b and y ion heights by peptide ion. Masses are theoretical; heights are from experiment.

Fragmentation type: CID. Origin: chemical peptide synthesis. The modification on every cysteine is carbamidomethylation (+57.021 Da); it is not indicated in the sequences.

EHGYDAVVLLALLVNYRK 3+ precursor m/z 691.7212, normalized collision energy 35
#1 267.109 (rel. int. 33) b2
#2 396.740 (rel. int. 11) y6^2+
#3 453.282 (rel. int. 11) y7^2+
#4 466.277 (rel. int. 11) y3
#5 545.343 (rel. int. 22) y9^2+
#6 549.285 (rel. int. 22) b10^2+
#7 580.320 (rel. int. 67) y4
#8 584.803 (rel. int. 55) b11^2+
#9 602.221 (rel. int. 22) b5
#10 641.346 (rel. int. 11) b12^2+
#11 651.419 (rel. int. 22) y11^2+
#12 673.258 (rel. int. 11) b6
#13 700.953 (rel. int. 33) y12^2+
#14 736.472 (rel. int. 133) y13^2+
#15 792.473 (rel. int. 78) y6
#16 793.985 (rel. int. 144) y14^2+
#17 875.517 (rel. int. 144) y15^2+
#18 904.027 (rel. int. 999) y16^2+
#19 905.557 (rel. int. 488) y7
#20 964.025 (rel. int. 22) b17^2+
#21 976.594 (rel. int. 44) y8
#22 1089.678 (rel. int. 22) y9

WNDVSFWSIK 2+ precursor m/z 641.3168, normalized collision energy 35
#1 260.197 (rel. int. 80) y2
#2 301.130 (rel. int. 190) b2
#3 340.692 (rel. int. 30) y5^2+
#4 347.229 (rel. int. 420) y3
#5 384.208 (rel. int. 30) y6^2+
#6 416.156 (rel. int. 260) b3
#7 433.742 (rel. int. 20) y7^2+
#8 491.256 (rel. int. 70) y8^2+
#9 515.225 (rel. int. 220) b4
#10 533.308 (rel. int. 260) y4
#11 548.277 (rel. int. 90) y9^2+
#12 602.257 (rel. int. 130) b5
#13 680.377 (rel. int. 270) y5
#14 749.325 (rel. int. 80) b6
#15 767.409 (rel. int. 999) y6
#16 866.477 (rel. int. 360) y7
#17 935.405 (rel. int. 50) b7
#18 981.504 (rel. int. 769) y8
#19 1022.437 (rel. int. 40) b8
#20 1095.547 (rel. int. 170) y9
#21 1135.521 (rel. int. 160) b9

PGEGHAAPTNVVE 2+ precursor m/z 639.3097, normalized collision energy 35
#1 247.129 (rel. int. 60) y2
#2 341.146 (rel. int. 10) b4
#3 460.240 (rel. int. 20) y4
#4 466.715 (rel. int. 200) b10^2+
#5 478.204 (rel. int. 30) b5
#6 516.249 (rel. int. 999) b11^2+
#7 549.242 (rel. int. 70) b6
#8 565.783 (rel. int. 709) b12^2+
#9 590.783 (rel. int. 20) y12^2+
#10 620.279 (rel. int. 330) b7
#11 658.341 (rel. int. 170) y6
#12 729.378 (rel. int. 50) y7
#13 800.415 (rel. int. 30) y8
#14 818.379 (rel. int. 30) b9
#15 932.422 (rel. int. 50) b10
#16 1031.490 (rel. int. 220) b11
#17 1130.559 (rel. int. 30) b12

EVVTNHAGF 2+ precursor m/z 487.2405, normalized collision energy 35
#1 166.086 (rel. int. 120) y1
#2 223.108 (rel. int. 90) y2
#3 229.118 (rel. int. 100) b2
#4 294.145 (rel. int. 60) y3
#5 323.651 (rel. int. 80) y6^2+
#6 328.187 (rel. int. 40) b3
#7 373.185 (rel. int. 589) y7^2+
#8 404.701 (rel. int. 40) b8^2+
#9 429.234 (rel. int. 30) b4
#10 431.204 (rel. int. 140) y4
#11 545.247 (rel. int. 410) y5
#12 646.294 (rel. int. 999) y6
#13 680.336 (rel. int. 10) b6
#14 745.363 (rel. int. 310) y7
#15 751.373 (rel. int. 20) b7
#16 808.395 (rel. int. 30) b8

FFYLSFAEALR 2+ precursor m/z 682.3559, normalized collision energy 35
#1 280.164 (rel. int. 70) y5^2+
#2 288.203 (rel. int. 80) y2
#3 295.144 (rel. int. 230) b2
#4 359.240 (rel. int. 90) y3
#5 397.214 (rel. int. 30) y7^2+
#6 453.756 (rel. int. 20) y8^2+
#7 458.207 (rel. int. 360) b3
#8 488.283 (rel. int. 240) y4
#9 535.287 (rel. int. 120) y9^2+
#10 559.320 (rel. int. 360) y5
#11 571.292 (rel. int. 260) b4
#12 608.822 (rel. int. 60) y10^2+
#13 658.324 (rel. int. 240) b5
#14 706.388 (rel. int. 500) y6
#15 793.420 (rel. int. 999) y7
#16 805.392 (rel. int. 110) b6
#17 876.429 (rel. int. 100) b7
#18 906.504 (rel. int. 460) y8
#19 1005.472 (rel. int. 80) b8
#20 1069.568 (rel. int. 619) y9
#21 1076.509 (rel. int. 70) b9
#22 1189.593 (rel. int. 140) b10
#23 1216.636 (rel. int. 10) y10

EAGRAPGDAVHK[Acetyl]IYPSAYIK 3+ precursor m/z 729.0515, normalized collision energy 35
#1 243.127 (rel. int. 30) b5^2+
#2 258.108 (rel. int. 30) b3
#3 260.197 (rel. int. 80) y2
#4 291.168 (rel. int. 20) y5^2+
#5 291.653 (rel. int. 20) b6^2+
#6 339.695 (rel. int. 40) y6^2+
#7 377.678 (rel. int. 20) b8^2+
#8 413.196 (rel. int. 60) b9^2+
#9 414.210 (rel. int. 30) b4
#10 421.226 (rel. int. 30) y7^2+
#11 423.260 (rel. int. 90) y3
#12 462.730 (rel. int. 50) b10^2+
#13 477.768 (rel. int. 50) y8^2+
#14 485.247 (rel. int. 50) b5
#15 494.297 (rel. int. 20) y4
#16 531.260 (rel. int. 350) b11^2+
#17 562.821 (rel. int. 120) y9^2+
#18 581.329 (rel. int. 50) y5
#19 582.299 (rel. int. 100) b6
#20 616.313 (rel. int. 769) b12^2+
#21 631.351 (rel. int. 849) y10^2+
#22 639.321 (rel. int. 60) b7
#23 672.855 (rel. int. 869) b13^2+
#24 678.382 (rel. int. 549) y6
#25 680.885 (rel. int. 160) y11^2+
#26 716.403 (rel. int. 859) y12^2+
#27 754.348 (rel. int. 999) b8
#28 773.917 (rel. int. 30) y13^2+
#29 802.428 (rel. int. 100) y14^2+
#30 802.913 (rel. int. 50) b15^2+
#31 825.385 (rel. int. 100) b9
#32 841.445 (rel. int. 699) y7
#33 846.429 (rel. int. 100) b16^2+
#34 850.954 (rel. int. 90) y15^2+
#35 881.947 (rel. int. 380) b17^2+
#36 886.473 (rel. int. 120) y16^2+
#37 924.453 (rel. int. 539) b10
#38 954.529 (rel. int. 759) y8
#39 963.479 (rel. int. 939) b18^2+
#40 964.523 (rel. int. 340) y17^2+
#41 993.034 (rel. int. 90) y18^2+
#42 1020.021 (rel. int. 969) b19^2+
#43 1028.552 (rel. int. 90) y19^2+
#44 1061.512 (rel. int. 120) b11
#45 1124.635 (rel. int. 310) y9
#46 1231.618 (rel. int. 40) b12
#47 1261.694 (rel. int. 70) y10
#48 1344.702 (rel. int. 40) b13
#49 1507.765 (rel. int. 30) b14

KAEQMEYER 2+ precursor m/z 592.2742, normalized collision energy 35
#1 175.119 (rel. int. 77) y1
#2 200.139 (rel. int. 46) b2
#3 294.644 (rel. int. 31) b5^2+
#4 304.162 (rel. int. 77) y2
#5 329.182 (rel. int. 108) b3
#6 364.158 (rel. int. 15) y5^2+
#7 428.187 (rel. int. 15) y6^2+
#8 440.697 (rel. int. 46) b7^2+
#9 457.241 (rel. int. 31) b4
#10 467.225 (rel. int. 323) y3
#11 492.708 (rel. int. 31) y7^2+
#12 505.218 (rel. int. 31) b8^2+
#13 528.227 (rel. int. 92) y8^2+
#14 596.267 (rel. int. 61) y4
#15 717.324 (rel. int. 123) b6
#16 727.308 (rel. int. 400) y5
#17 855.367 (rel. int. 430) y6
#18 880.387 (rel. int. 61) b7
#19 984.409 (rel. int. 676) y7
#20 1009.430 (rel. int. 154) b8
#21 1055.446 (rel. int. 999) y8

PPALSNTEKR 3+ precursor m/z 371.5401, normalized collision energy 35
#1 175.119 (rel. int. 20) y1
#2 267.156 (rel. int. 30) y4^2+
#3 303.214 (rel. int. 50) y2
#4 324.177 (rel. int. 20) y5^2+
#5 379.234 (rel. int. 20) b4
#6 424.235 (rel. int. 40) y7^2+
#7 432.257 (rel. int. 40) y3
#8 459.754 (rel. int. 100) y8^2+
#9 466.266 (rel. int. 10) b5
#10 508.280 (rel. int. 999) y9^2+
#11 533.304 (rel. int. 20) y4
#12 580.309 (rel. int. 20) b6
#13 734.379 (rel. int. 20) y6

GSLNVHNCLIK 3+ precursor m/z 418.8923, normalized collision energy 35
#1 145.061 (rel. int. 40) b2
#2 361.683 (rel. int. 10) b7^2+
#3 392.710 (rel. int. 30) y6^2+
#4 442.245 (rel. int. 80) y7^2+
#5 499.266 (rel. int. 150) y8^2+
#6 555.808 (rel. int. 999) y9^2+

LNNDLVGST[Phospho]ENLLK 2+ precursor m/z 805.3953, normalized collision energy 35
#1 228.134 (rel. int. 10) b2
#2 260.197 (rel. int. 30) y2
#3 342.177 (rel. int. 10) b3
#4 373.281 (rel. int. 40) y3
#5 442.710 (rel. int. 40) y7^2+
#6 457.204 (rel. int. 90) b4
#7 487.324 (rel. int. 60) y4
#8 520.755 (rel. int. 20) y9^2+
#9 570.288 (rel. int. 110) b5
#10 577.297 (rel. int. 20) y10^2+
#11 616.366 (rel. int. 80) y5
#12 669.357 (rel. int. 240) b6
#13 691.832 (rel. int. 70) y12^2+
#14 726.378 (rel. int. 40) b7
#15 748.853 (rel. int. 80) y13^2+
#16 797.380 (rel. int. 300) y6
#17 813.410 (rel. int. 20) b8
#18 884.412 (rel. int. 70) y7
#19 941.434 (rel. int. 999) y8
#20 1040.502 (rel. int. 340) y9
#21 1123.467 (rel. int. 20) b10
#22 1153.586 (rel. int. 90) y10
#23 1268.613 (rel. int. 30) y11
#24 1350.594 (rel. int. 30) b12
#25 1382.656 (rel. int. 30) y12
#26 1463.678 (rel. int. 40) b13

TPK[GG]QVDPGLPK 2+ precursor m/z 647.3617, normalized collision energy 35
#1 244.166 (rel. int. 110) y2
#2 414.271 (rel. int. 10) y4
#3 441.246 (rel. int. 60) b3
#4 511.324 (rel. int. 999) y5
#5 525.783 (rel. int. 10) b9^2+
#6 548.311 (rel. int. 210) y9^2+
#7 569.304 (rel. int. 40) b4
#8 574.309 (rel. int. 10) b10^2+
#9 596.838 (rel. int. 80) y10^2+
#10 626.351 (rel. int. 60) y6
#11 668.373 (rel. int. 40) b5
#12 725.419 (rel. int. 40) y7
#13 783.400 (rel. int. 669) b6
#14 853.478 (rel. int. 60) y8
#15 1050.558 (rel. int. 150) b9
#16 1095.616 (rel. int. 20) y9

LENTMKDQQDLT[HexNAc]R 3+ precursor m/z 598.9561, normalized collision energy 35
#1 243.134 (rel. int. 130) b2
#2 357.177 (rel. int. 20) b3
#3 458.225 (rel. int. 30) b4
#4 479.246 (rel. int. 40) y2
#5 480.726 (rel. int. 30) b8^2+
#6 482.241 (rel. int. 40) y6^2+
#7 539.754 (rel. int. 10) y7^2+
#8 544.756 (rel. int. 50) b9^2+
#9 589.265 (rel. int. 200) b5
#10 592.330 (rel. int. 50) y3
#11 658.811 (rel. int. 20) b11^2+
#12 669.322 (rel. int. 90) y9^2+
#13 707.357 (rel. int. 70) y4
#14 719.846 (rel. int. 140) y10^2+
#15 776.867 (rel. int. 999) y11^2+
#16 810.875 (rel. int. 10) b12^2+
#17 832.387 (rel. int. 50) b7
#18 835.416 (rel. int. 20) y5
#19 841.388 (rel. int. 60) y12^2+
#20 960.445 (rel. int. 10) b8

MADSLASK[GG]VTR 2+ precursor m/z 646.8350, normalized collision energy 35
#1 203.085 (rel. int. 30) b2
#2 276.167 (rel. int. 170) y2
#3 318.112 (rel. int. 120) b3
#4 375.235 (rel. int. 180) y3
#5 388.225 (rel. int. 10) y6^2+
#6 405.144 (rel. int. 60) b4
#7 444.767 (rel. int. 20) y7^2+
#8 488.283 (rel. int. 40) y8^2+
#9 518.228 (rel. int. 160) b5
#10 545.796 (rel. int. 200) y9^2+
#11 581.315 (rel. int. 120) y10^2+
#12 589.265 (rel. int. 170) b6
#13 617.373 (rel. int. 210) y4
#14 676.297 (rel. int. 40) b7
#15 704.405 (rel. int. 679) y5
#16 775.442 (rel. int. 999) y6
#17 888.526 (rel. int. 150) y7
#18 918.435 (rel. int. 110) b8
#19 975.558 (rel. int. 130) y8
#20 1017.503 (rel. int. 150) b9
#21 1090.585 (rel. int. 90) y9
#22 1118.551 (rel. int. 120) b10
#23 1161.622 (rel. int. 20) y10

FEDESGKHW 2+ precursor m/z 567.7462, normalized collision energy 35
#1 205.097 (rel. int. 150) y1
#2 277.118 (rel. int. 460) b2
#3 307.656 (rel. int. 20) y5^2+
#4 342.156 (rel. int. 320) y2
#5 372.177 (rel. int. 40) y6^2+
#6 392.145 (rel. int. 310) b3
#7 429.691 (rel. int. 519) y7^2+
#8 465.701 (rel. int. 120) b8^2+
#9 470.251 (rel. int. 40) y3
#10 494.212 (rel. int. 250) y8^2+
#11 521.188 (rel. int. 140) b4
#12 527.273 (rel. int. 230) y4
#13 608.220 (rel. int. 40) b5
#14 614.305 (rel. int. 450) y5
#15 665.241 (rel. int. 30) b6
#16 743.347 (rel. int. 250) y6
#17 793.336 (rel. int. 90) b7
#18 858.374 (rel. int. 999) y7
#19 930.395 (rel. int. 80) b8
#20 987.417 (rel. int. 60) y8